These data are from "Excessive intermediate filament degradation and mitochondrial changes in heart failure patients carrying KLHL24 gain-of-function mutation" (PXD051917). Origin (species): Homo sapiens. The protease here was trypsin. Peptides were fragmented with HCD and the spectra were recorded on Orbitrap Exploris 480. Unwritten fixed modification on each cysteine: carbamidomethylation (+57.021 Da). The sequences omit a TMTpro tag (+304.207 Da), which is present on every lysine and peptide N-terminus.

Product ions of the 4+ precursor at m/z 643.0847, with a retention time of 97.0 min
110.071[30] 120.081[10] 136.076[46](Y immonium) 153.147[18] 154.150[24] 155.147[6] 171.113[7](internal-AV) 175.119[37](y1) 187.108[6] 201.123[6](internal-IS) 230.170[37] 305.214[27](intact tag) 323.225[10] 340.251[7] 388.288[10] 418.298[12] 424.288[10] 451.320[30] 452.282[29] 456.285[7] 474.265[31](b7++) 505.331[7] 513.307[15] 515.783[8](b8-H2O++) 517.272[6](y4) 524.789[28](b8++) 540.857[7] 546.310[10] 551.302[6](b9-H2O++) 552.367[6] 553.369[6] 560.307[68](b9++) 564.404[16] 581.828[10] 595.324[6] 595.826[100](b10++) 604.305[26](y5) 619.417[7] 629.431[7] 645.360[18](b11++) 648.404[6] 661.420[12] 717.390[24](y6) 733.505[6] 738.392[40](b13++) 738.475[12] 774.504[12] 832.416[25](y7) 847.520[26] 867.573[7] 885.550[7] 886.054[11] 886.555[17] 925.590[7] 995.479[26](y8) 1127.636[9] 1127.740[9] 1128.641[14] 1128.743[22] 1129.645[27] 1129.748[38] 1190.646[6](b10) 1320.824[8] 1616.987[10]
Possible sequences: {"RGTGGVDTAAVADVYDISNIDR": "very strong"}
Modified residues: only the fixed ones
Formula: C102[13C]7H178N30[15N]2O39
Monoisotopic mass: 2568.3104 Da
Mass error: -0.3 ppm
Backbone bonds with an ion: 12 of 21
From protein: Creatine kinase S-type, mitochondrial (CKMT2, P17540)
Protein's organism: Homo sapiens